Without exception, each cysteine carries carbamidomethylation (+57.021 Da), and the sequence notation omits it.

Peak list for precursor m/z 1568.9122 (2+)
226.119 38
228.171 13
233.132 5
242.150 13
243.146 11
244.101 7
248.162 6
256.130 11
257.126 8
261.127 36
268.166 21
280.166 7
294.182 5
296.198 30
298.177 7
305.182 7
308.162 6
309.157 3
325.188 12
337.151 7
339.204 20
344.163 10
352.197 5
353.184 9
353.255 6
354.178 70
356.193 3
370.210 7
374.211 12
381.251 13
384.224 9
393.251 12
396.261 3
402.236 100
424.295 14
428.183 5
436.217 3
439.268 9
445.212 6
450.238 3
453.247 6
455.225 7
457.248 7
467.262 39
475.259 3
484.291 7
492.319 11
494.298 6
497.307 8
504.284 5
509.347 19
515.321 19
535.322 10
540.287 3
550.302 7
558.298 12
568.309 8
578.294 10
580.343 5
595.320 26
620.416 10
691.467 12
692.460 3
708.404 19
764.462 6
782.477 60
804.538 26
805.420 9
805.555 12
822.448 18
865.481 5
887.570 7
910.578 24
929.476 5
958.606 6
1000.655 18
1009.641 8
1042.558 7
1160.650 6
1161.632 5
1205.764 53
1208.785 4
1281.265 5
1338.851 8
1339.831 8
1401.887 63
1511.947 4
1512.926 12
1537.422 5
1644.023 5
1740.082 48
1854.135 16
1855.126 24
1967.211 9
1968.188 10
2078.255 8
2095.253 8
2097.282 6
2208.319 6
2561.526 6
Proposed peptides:
1) IM[+15.9949]LTTPQQIQLNPLQPVPVVKPAVLPGTK [very strong]
Modified residues: oxidation on M2
Molecular formula: C144H246N36O39S
Explained intensity: 75%
Species: Homo sapiens
Measured neutral mass: 3135.810 Da
Order not shown by the fragments: I1-M2, P6-Q8, P13-Q15, P16-V17, P18-V19, P22-V24, T28-K29
Explained peaks: [(226.119, "internal-PQ"), (228.171, "internal-VK"), (233.132, "a2"), (242.150, "internal-QI"), (248.162, "y2"), (256.130, "internal-PGT"), (257.126, "internal-QQ"), (261.127, "b2"), (268.166, "internal-PAV"), (294.182, "internal-PVP"), (296.198, "internal-VPV"), (305.182, "y3"), (325.188, "internal-LNP"), (339.204, "internal-PLQ"), (354.178, "internal-PQQ"), (356.193, "internal-QLN"), (370.210, "internal-QQI"), (374.211, "b3"), (381.251, "internal-PAVL"), (384.224, "y4-H2O"), (393.251, "internal-PVPV"), (396.261, "internal-VKPA"), (402.236, "y4"), (424.295, "internal-PVVK"), (453.247, "internal-QLNP"), (455.225, "internal-TPQQ"), (457.248, "b4-H2O"), (467.262, "internal-PQQI"), (475.259, "b4"), (492.319, "internal-PVPVV"), (497.307, "y5-H2O"), (515.321, "y5"), (535.322, "internal-PLQPV"), (558.298, "b5-H2O"), (595.320, "internal-PQQIQ"), (620.416, "internal-PVPVVK"), (708.404, "internal-PQQIQL"), (764.462, "y8-H2O"), (782.477, "y8"), (865.481, "b8-CH4SO"), (910.578, "y9"), (929.476, "b8"), (1009.641, "y10"), (1042.558, "b9"), (1205.764, "y12"), (1281.265, "y24^2"), (1401.887, "y14"), (1511.947, "y15-H2O"), (1512.926, "y15-NH3"), (1740.082, "y17"), (1854.135, "y18"), (1855.126, "y18+i"), (1967.211, "y19"), (2078.255, "y20-NH3"), (2095.253, "y20"), (2561.526, "y24")]

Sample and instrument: The sample originates from Homo sapiens. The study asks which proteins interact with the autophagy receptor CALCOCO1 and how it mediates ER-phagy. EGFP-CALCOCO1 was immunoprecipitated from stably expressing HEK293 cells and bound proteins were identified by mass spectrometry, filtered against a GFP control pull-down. Conditions of this sample: strain: Flp-In T-REx HEK293; material: cell lysate; genotype: stable expression of EGFP-CALCOCO1; treatment: bait: EGFP-CALCOCO1; extract: GFP immunoprecipitate. The protease used was trypsin. For these measurements the instrument was Q Exactive and fragmentation was done by HCD.